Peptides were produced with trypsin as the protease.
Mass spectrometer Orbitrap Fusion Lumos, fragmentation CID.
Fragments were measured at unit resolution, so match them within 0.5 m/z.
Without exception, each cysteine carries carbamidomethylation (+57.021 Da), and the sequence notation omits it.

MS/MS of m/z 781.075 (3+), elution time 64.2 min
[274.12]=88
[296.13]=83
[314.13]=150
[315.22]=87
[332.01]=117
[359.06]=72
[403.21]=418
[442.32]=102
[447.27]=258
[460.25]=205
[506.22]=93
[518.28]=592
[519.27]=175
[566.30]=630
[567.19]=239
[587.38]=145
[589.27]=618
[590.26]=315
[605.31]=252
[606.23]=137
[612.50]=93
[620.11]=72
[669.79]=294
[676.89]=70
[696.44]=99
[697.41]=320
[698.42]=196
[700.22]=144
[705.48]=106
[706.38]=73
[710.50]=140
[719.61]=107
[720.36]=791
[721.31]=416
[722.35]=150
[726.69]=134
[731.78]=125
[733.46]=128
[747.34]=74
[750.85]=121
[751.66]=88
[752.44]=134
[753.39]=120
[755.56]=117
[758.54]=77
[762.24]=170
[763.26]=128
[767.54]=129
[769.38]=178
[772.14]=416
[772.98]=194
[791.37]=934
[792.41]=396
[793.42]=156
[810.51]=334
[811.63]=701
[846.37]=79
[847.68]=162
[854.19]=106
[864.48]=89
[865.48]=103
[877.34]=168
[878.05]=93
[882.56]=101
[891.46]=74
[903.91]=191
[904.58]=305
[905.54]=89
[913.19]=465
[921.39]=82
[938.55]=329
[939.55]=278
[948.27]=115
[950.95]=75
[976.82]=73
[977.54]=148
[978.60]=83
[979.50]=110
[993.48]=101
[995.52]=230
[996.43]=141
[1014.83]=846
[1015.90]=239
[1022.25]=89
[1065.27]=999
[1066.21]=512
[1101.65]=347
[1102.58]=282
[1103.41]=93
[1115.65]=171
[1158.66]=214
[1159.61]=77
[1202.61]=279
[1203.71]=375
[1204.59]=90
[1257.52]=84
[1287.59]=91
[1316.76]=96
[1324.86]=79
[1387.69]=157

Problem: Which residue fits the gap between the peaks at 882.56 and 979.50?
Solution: Gap 96.94: proline (P), residue mass 97.05.

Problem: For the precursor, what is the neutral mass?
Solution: 2340.203 Da, the result of (m/z minus 1.00728) times 3.

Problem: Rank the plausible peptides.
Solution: IVTPDSLRPTDEILAMAADNAK
ID confidence: secure, 99%

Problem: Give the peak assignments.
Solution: 314.13 [b3 or y3-H2O] | 447.27 [y4] | 518.28 [y5] | 519.27 [y5 isotope] | 589.27 [y6] | 590.26 [y6 isotope] | 676.89 [y19³⁺] | 710.50 [b13-H2O²⁺ or y20³⁺] | 719.61 [b13²⁺] | 720.36 [y7] | 721.31 [y7 isotope] | 791.37 [y8] | 792.41 [y8 isotope] | 811.63 [b15²⁺] | 864.48 [b8-H2O] | 882.56 [b8] | 904.58 [y9] | 905.54 [y9 isotope] | 948.27 [b18²⁺] | 979.50 [b9] | 1014.83 [y19²⁺] | 1065.27 [y20²⁺] | 1324.86 [b12]

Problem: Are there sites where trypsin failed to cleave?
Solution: None present.

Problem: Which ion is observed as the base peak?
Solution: m/z 1065.27 is due to y20²⁺, that is, the last 20 residues (TPDSLRPTDEILAMAADNAK), charge 2+.

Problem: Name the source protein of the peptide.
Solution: Ornithine carbamoyltransferase (L860_04515, A0A9X5R4B1), residues 186 to 207.

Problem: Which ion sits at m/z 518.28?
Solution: m/z 518.28 is assigned as y5, that is, the last 5 residues (ADNAK), charge 1+.